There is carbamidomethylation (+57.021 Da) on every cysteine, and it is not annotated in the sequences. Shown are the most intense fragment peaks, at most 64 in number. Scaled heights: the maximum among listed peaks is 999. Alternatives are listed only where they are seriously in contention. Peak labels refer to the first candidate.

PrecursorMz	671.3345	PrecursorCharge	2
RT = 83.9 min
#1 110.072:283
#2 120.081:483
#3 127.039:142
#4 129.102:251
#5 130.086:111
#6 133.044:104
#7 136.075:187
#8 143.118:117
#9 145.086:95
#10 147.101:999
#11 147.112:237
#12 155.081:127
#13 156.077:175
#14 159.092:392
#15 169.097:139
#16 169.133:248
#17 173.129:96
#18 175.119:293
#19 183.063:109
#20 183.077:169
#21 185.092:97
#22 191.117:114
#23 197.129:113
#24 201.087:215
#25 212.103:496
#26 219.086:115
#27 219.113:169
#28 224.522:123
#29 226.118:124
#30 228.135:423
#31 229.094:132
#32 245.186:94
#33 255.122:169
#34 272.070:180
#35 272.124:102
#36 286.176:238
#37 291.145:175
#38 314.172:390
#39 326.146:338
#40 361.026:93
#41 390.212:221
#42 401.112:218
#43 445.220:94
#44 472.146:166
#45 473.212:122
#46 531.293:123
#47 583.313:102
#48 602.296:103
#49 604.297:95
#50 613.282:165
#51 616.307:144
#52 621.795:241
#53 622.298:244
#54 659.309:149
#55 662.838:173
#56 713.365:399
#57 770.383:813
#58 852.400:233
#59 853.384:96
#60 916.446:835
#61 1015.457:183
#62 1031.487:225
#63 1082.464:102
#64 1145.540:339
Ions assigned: y1 = 147.11 | y3 = 390.21 | y5 = 616.31 | y6 = 713.37 | y7 = 770.38 | y9 = 1031.49 | y10 = 1145.54 | y11^2 = 621.80 | b2 = 197.13 | y1-H2O = 129.10 | y1-NH3 = 130.09 | y11-NH3^2 = 613.28 | a2 = 169.13 | internal PNN = 326.15 | internal PNNF = 473.21 | imm F = 120.08 | imm W = 159.09 | y11^2 isotope = 622.30
Peptide matches: {"VPNNFGPPEGWK": "99%"}
PTMs: none; Molecular formula: C63H88N16O17; From protein: DUF4476 domain-containing protein (CHLRE_10g424600v5, A0A2K3D9F4); Residues: 1401-1412; Species: Chlamydomonas reinhardtii; Observed mass: 1340.654 Da

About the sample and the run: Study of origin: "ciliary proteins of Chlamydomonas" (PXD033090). The sample was prepared from Chlamydomonas reinhardtii. Sample conditions: strain: 21gr (CC-1690, mt+); genotype: wild type; material: cilia. The peptides come from proteins digested with trypsin. Instrument = Q Exactive HF; fragmentation = HCD.